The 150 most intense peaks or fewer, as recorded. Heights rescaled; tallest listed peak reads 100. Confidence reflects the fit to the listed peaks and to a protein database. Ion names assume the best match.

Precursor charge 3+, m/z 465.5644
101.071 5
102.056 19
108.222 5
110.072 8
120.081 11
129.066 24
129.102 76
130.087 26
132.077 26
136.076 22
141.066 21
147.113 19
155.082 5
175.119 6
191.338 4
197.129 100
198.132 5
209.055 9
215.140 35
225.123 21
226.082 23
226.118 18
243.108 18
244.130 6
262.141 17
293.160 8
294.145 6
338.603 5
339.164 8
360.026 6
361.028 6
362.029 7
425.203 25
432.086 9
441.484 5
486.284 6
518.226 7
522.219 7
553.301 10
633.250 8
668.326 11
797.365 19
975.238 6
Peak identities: y1 147.113 | y2 262.141 | y3 425.203 | y4 553.301 | y5 668.326 | y6 797.365 | y1-18 129.102 | y1-17 130.087 | y2-18 244.130 | b2-18 225.123 | b3-18 339.164 | a1 102.056 | a2 215.140 | internal-DKYD 522.219 | immonium Q 101.071 | immonium Y 136.076
Top hit: ELNQLEDKYDK
Estimated confidence: 99%
Molecular formula: C60H95N15O23
Matched intensity: 47%
Observed mass: 1393.671 Da
Order not shown by the fragments: E1-L5

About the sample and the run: The material is from Homo sapiens. The sample: strain: normal human dermal fibroblasts; material: cell culture supernatant (secreted proteins); treatment: untreated control. Peptides were generated by digestion with trypsin. Fragmentation mode: HCD.